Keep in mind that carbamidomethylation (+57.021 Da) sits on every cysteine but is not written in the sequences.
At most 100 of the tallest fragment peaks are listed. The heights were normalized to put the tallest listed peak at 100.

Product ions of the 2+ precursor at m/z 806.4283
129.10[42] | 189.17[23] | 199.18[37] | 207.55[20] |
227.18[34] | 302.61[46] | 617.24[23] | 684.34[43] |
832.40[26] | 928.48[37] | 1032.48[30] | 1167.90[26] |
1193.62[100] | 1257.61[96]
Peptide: LIQPQTVVM(+15.99)GQEPR [60%]
What each peak is: a2 (199.18), b2 (227.18), y12-H2O^2 (684.34), y7 (832.40), b11-H2O (1193.62), y11 (1257.61)

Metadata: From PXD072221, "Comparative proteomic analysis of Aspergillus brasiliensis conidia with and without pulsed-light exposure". The sample analysed here came from Aspergillus brasiliensis CBS 101740. Conditions of this sample: strain: CBS 101740; material: conidia; treatment: pulsed light; dose: 1.24 J/cm2. Protein digestion was performed with trypsin. What were the spectra measured on? Q Exactive HF.